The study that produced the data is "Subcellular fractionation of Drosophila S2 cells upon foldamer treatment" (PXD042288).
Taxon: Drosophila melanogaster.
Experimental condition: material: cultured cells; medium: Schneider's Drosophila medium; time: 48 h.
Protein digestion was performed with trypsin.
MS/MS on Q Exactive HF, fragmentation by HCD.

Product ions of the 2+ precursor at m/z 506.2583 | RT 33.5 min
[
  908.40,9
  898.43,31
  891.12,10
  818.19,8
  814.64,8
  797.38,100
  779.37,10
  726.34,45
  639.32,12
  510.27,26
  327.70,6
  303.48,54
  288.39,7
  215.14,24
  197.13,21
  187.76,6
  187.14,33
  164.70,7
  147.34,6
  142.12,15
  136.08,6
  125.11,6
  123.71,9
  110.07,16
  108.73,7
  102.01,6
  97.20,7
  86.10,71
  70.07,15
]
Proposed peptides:
  LTASEFSTR | 0.99
PTMs: none
Molecular formula: C43H70N12O16
Calculated mass: 1010.5033 Da
Error: -1.2 ppm
Intensity explained: 64%
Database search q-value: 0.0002
Species: Drosophila melanogaster
Stretches of unproven order: F6-R9
Identified fragments:
510.27	y4
639.32	y5
726.34	y6
797.38	y7
898.43	y8
215.14	b2
779.37	y7-H2O
197.13	b2-H2O
187.14	a2
86.10	Imm-L/I